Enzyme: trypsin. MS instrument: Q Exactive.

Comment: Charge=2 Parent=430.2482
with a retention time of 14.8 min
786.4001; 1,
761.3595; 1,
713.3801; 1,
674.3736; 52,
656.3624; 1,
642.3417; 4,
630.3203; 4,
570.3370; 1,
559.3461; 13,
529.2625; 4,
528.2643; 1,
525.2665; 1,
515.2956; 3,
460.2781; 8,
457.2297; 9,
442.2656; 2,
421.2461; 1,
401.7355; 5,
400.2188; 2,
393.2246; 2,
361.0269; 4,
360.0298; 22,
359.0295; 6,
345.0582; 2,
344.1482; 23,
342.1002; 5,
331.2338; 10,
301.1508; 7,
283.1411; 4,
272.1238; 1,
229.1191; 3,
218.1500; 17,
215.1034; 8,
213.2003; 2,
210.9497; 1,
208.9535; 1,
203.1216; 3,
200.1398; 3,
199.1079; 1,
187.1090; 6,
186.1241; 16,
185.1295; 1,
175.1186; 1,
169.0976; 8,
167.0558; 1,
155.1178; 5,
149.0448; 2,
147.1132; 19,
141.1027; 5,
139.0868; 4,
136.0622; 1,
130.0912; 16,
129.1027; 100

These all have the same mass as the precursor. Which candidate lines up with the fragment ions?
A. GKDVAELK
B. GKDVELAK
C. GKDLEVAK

Choose B, GKDVELAK. How many b and y ions does each candidate match? 9 for A, 13 for B and 9 for C.

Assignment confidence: 0.99
Labelled peaks:
- 129.1027: y1-H2O
- 674.3736: y6
- 344.1482: internal-DVE
- 147.1132: y1
- 218.1500: y2
- 186.1241: b2
- 559.3461: y5
- 331.2338: y3
- 457.2297: internal-DVEL
- 215.1034: internal-DV
- 169.0976: b2-NH3
- 460.2781: y4
- 301.1508: b3
- 187.1090: internal-DV-CO
- 401.7355: y7 2+
- 283.1411: b3-H2O
- 529.2625: b5
- 642.3417: b6
- 200.1398: y2-H2O
- 229.1191: internal-VE
- 442.2656: y4-H2O
- 393.2246: y7-NH3 2+
- 400.2188: b4
- 185.1295: internal-LA
- 656.3624: y6-H2O
- 713.3801: b7
- 421.2461: parent-H2O 2+